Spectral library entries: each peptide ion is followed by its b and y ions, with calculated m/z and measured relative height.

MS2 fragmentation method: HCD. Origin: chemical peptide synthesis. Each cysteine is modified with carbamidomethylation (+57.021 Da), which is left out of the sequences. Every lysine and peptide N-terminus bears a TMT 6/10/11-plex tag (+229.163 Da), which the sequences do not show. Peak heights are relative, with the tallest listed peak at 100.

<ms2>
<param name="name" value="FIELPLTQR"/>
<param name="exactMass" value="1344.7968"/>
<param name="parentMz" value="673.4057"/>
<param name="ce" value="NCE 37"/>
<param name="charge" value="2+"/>
<Mz>175.119 303.178 377.239 404.225 490.323 517.309 614.362 619.365 727.446 732.449 829.502 856.489 942.586 969.573 1043.634</Mz>
<y>55 7 60 6 25 3 39 90 44 100 11 32 23 41 7</y>
<assignment>"y1" "y2" "b1" "y3" "b2" "y4" "y5" "b3" "y6" "b4" "b5" "y7" "b6" "y8" "b7"</assignment>
</ms2>

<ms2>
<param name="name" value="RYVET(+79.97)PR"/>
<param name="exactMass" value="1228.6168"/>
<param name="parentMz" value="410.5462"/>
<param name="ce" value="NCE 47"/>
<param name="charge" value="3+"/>
<Mz>136.589 175.119 193.639 272.172 275.171 324.705 386.271 389.226 549.335 648.403 777.446</Mz>
<y>1 100 49 83 18 13 12 17 4 3 1</y>
<assignment>"y2^2" "y1" "b1^2" "y2" "b2^2" "b3^2" "b1" "b4^2" "b2" "b3" "b4"</assignment>
</ms2>

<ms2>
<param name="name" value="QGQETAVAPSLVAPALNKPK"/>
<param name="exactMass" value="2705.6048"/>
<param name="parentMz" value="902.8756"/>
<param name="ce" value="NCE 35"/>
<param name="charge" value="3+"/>
<Mz>358.229 376.276 415.250 415.797 472.818 473.328 529.360 543.309 564.879 613.405 648.924 672.351 698.458 755.000 773.399 830.586 844.436 847.042 882.561 943.505 944.629 1014.542 1057.713 1117.649 1128.750 1198.627 1225.803 1296.840 1311.711 1395.909 1410.779 1481.816 1508.993 1596.025 1649.906 1693.078 1764.115</Mz>
<y>11 9 4 2 4 58 8 9 3 61 25 17 5 2 21 10 69 10 3 77 9 100 13 6 8 13 79 29 11 8 11 9 1 2 2 7 2</y>
<assignment>"b1" "y1" "b2" "y3^2" "y4^2" "y2" "y5^2" "b3" "y6^2" "y7^2" "y8^2" "b4" "y9^2" "y10^2" "b5" "y3" "b6" "y12^2" "y13^2" "b7" "y4" "b8" "y5" "b18^2" "y6" "b10" "y7" "y8" "b11" "y9" "b12" "b13" "y10" "y11" "b15" "y12" "y13"</assignment>
</ms2>

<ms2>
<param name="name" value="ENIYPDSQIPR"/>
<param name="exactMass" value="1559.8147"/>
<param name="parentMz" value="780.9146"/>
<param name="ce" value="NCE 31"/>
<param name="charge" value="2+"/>
<Mz>175.119 272.172 359.213 385.256 473.256 586.340 600.346 715.373 749.403 812.426 961.483 975.489 1048.515 1088.573 1176.573 1202.616 1289.657 1386.710</Mz>
<y>4 18 23 4 22 33 100 2 52 30 50 22 3 7 14 16 10 2</y>
<assignment>"y1" "y2" "b1" "y3" "b2" "b3" "y5" "y6" "b4" "y7" "b6" "y8" "b7" "y9" "b8" "y10" "b9" "b10"</assignment>
</ms2>

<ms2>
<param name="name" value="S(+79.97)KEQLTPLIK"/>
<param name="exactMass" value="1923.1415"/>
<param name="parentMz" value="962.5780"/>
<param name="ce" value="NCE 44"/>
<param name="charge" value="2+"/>
<Mz>376.276 489.360 602.444 699.497 800.544</Mz>
<y>100 44 8 77 13</y>
<assignment>"y1" "y2" "y3" "y4" "y5"</assignment>
</ms2>

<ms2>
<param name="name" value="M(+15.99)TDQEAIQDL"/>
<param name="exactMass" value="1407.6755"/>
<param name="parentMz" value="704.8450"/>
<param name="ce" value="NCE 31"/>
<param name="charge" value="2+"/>
<Mz>132.102 247.129 375.187 377.206 478.253 488.271 593.280 721.339 850.381 921.419 1034.503 1162.561</Mz>
<y>13 9 15 3 3 3 14 18 34 100 41 3</y>
<assignment>"y1" "y2" "y3" "b1" "b2" "y4" "b3" "b4" "b5" "b6" "b7" "b8"</assignment>
</ms2>

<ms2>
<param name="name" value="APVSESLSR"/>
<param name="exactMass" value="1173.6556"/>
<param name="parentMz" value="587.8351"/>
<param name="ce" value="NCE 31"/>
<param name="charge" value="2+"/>
<Mz>175.119 262.151 301.207 375.235 437.735 462.267 497.328 584.361 678.342 713.403 800.435 874.463 913.519 1000.551</Mz>
<y>20 2 78 1 4 27 7 8 7 25 16 100 14 12</y>
<assignment>"y1" "y2" "b1" "y3" "y8^2" "y4" "b3" "b4" "y6" "b5" "b6" "y8" "b7" "b8"</assignment>
</ms2>

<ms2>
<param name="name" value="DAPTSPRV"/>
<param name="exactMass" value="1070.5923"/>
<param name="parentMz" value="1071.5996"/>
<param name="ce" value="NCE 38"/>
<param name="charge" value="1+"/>
<Mz>345.197 371.240 416.234 513.287 614.335 656.373 701.367 727.410</Mz>
<y>15 10 19 5 8 7 11 100</y>
<assignment>"b1" "y3" "b2" "b3" "b4" "y6" "b5" "y7"</assignment>
</ms2>

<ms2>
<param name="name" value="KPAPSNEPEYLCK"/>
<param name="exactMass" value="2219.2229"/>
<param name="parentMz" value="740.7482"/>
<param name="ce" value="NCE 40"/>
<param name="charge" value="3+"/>
<Mz>268.657 294.218 325.199 342.744 376.276 378.263 426.789 470.305 519.778 527.326 536.306 587.428 591.848 640.374 649.390 684.481 704.895 755.518 786.427 812.454 939.603 941.496 1038.549 1053.646 1167.592 1182.688 1281.635 1368.667 1465.719 1633.809</Mz>
<y>2 27 2 9 47 49 3 29 2 62 100 88 38 17 51 7 17 24 2 44 3 19 51 13 3 8 2 2 5 2</y>
<assignment>"y2^2" "b1^2" "y3^2" "b2^2" "y1" "b3^2" "b4^2" "b5^2" "y6^2" "b6^2" "y2" "b1" "b7^2" "b8^2" "y3" "b2" "b9^2" "b3" "b10^2" "y4" "b5" "y5" "y6" "b6" "y7" "b7" "y8" "y9" "y10" "y12"</assignment>
</ms2>

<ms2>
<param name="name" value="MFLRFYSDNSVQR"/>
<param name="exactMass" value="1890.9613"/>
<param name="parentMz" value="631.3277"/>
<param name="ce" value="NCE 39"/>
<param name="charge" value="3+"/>
<Mz>175.119 303.178 361.211 389.236 402.246 462.770 508.279 544.302 587.818 603.321 621.363 645.331 692.852 702.353 718.348 745.869 805.380 859.432 968.443 1087.596 1115.512 1289.655 1403.698</Mz>
<y>100 11 57 20 8 3 67 7 8 76 33 85 3 41 17 24 40 12 24 4 27 6 3</y>
<assignment>"y1" "y2" "b1" "b4^2" "y3" "b5^2" "b2" "b6^2" "b7^2" "y5" "b3" "b8^2" "y11^2" "b9^2" "y6" "b10^2" "y7" "b12^2" "y8" "b6" "y9" "b8" "b9"</assignment>
</ms2>